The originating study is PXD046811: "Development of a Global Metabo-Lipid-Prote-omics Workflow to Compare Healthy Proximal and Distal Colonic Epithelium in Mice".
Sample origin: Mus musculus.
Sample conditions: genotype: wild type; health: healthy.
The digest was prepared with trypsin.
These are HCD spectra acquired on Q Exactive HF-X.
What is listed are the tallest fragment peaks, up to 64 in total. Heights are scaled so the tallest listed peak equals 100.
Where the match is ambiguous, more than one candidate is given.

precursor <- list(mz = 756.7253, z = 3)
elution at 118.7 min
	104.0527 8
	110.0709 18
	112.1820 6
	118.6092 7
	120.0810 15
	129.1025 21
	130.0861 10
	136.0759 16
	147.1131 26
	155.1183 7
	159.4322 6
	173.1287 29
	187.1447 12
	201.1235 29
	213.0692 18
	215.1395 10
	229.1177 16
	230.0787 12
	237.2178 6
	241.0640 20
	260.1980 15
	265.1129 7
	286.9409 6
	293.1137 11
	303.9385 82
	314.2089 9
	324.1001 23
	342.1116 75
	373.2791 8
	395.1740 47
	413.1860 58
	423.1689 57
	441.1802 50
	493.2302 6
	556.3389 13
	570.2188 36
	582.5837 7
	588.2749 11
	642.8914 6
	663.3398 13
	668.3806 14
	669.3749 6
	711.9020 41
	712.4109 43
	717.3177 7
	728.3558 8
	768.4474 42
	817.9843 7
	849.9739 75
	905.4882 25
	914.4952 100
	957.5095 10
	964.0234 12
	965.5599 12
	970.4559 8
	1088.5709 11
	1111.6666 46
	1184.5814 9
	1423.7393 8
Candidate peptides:
* C[+39.9949]PTVEYISSHPHILFMLLK	leaning
Annotation: 104.0527 (immonium M); 110.0709 (immonium H); 120.0810 (immonium F); 129.1025 (y1-18); 130.0861 (y1-17); 136.0759 (immonium Y); 147.1131 (y1); 173.1287 (internal-TV-28); 187.1447 (y3^2+); 201.1235 (internal-TV); 213.0692 (a2); 229.1177 (internal-VE); 241.0640 (b2); 260.1980 (y2); 293.1137 (internal-EY); 324.1001 (b3-18); 342.1116 (b3); 373.2791 (y3); 413.1860 (a4); 423.1689 (b4-18); 441.1802 (b4); 493.2302 (internal-TVEY); 556.3389 (y9^2+); 570.2188 (b5); 668.3806 (y11^2+); 711.9020 (y12^2+); 768.4474 (y13^2+); 849.9739 (y14^2+); 905.4882 (y15-18^2+); 914.4952 (y15^2+); 964.0234 (y16^2+); 1111.6666 (y9)